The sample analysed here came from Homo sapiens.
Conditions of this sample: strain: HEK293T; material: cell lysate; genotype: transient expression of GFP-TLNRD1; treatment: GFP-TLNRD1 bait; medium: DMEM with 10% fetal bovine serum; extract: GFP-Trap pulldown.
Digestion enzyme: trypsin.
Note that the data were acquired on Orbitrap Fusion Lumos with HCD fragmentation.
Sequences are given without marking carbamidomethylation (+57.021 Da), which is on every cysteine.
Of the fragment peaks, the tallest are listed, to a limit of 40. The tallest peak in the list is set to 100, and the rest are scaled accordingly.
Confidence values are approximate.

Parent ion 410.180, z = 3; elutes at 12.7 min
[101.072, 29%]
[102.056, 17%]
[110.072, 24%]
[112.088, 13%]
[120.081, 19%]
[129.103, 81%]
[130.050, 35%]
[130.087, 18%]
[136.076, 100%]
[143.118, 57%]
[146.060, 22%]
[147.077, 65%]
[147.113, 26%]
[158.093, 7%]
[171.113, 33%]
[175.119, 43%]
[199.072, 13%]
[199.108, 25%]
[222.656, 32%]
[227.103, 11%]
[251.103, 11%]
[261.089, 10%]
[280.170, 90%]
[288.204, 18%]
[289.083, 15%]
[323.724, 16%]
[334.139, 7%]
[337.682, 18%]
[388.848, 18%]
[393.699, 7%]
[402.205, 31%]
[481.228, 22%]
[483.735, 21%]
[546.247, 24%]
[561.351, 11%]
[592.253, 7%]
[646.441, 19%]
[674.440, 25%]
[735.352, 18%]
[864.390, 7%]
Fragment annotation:
175.119 → y1
288.204 → y2
222.656 → y3²⁺
280.170 → y4²⁺
337.682 → y5²⁺
402.205 → y6²⁺
483.735 → y7²⁺
158.093 → y1-NH3
199.072 → b2-CH4SO
388.848 → prec-CH4SO³⁺
102.056 → imm. E
112.088 → imm. R-NH3
136.076 → imm. Y
Candidates:
* M[Oxidation]DYEDDRLR, probability 99%
Modifications: oxidation on M1
Formula: C49H77N15O20S
Theoretical neutral mass: 1227.5190 Da
Bond coverage: 7 of 8
Organism: Homo sapiens
Observed mass: 1227.518 Da